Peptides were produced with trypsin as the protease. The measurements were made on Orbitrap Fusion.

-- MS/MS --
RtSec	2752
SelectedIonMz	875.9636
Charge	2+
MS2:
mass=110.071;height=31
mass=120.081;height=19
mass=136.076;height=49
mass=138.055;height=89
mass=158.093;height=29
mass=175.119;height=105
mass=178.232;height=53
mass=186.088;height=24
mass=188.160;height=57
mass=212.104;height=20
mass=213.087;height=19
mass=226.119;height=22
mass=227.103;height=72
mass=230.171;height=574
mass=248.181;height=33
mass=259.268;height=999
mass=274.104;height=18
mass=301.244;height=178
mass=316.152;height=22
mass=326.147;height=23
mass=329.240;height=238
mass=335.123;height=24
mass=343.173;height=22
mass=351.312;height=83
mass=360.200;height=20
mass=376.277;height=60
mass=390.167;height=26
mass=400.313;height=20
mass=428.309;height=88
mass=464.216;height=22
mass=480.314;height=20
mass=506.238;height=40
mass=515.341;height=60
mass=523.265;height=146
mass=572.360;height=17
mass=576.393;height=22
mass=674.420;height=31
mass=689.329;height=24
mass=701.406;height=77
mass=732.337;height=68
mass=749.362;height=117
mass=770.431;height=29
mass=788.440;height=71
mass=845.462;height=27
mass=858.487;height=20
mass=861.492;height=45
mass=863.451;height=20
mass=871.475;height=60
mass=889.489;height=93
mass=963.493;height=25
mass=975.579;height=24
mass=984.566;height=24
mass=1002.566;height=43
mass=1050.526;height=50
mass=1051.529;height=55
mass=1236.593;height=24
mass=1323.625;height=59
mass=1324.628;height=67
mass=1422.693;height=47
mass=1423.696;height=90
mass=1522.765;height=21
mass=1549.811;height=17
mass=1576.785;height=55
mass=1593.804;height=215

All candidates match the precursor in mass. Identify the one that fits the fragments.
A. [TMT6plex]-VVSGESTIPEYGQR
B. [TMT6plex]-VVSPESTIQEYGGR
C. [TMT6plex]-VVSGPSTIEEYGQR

A
Matched ions (b and y): 17 for A, 8 for B and 11 for C.

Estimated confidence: 99%
Ions assigned: tag ion at 230.171, b1 at 329.240, a1 at 301.244, y4 at 523.265, y6 at 749.362, y1 at 175.119, b7 at 889.489, b2 at 428.309, b5 at 701.406, b6 at 788.440, y6-NH3 at 732.337, y12 iso1 at 1324.628, b7-H2O at 871.475, b3 at 515.341, y12 at 1323.625, y9 iso1 at 1051.529, y9 at 1050.526, Imm-Y at 136.076, y13 at 1422.693, a7 at 861.492, b8 at 1002.566, y4-NH3 at 506.238, y1-NH3 at 158.093, b6-H2O at 770.431, internal PEY at 390.167, y8 at 963.493, y11 at 1236.593, b8-H2O at 984.566, y3-NH3 at 343.173, y3 at 360.200, a2 at 400.313, internal SGE at 274.104, b4 at 572.360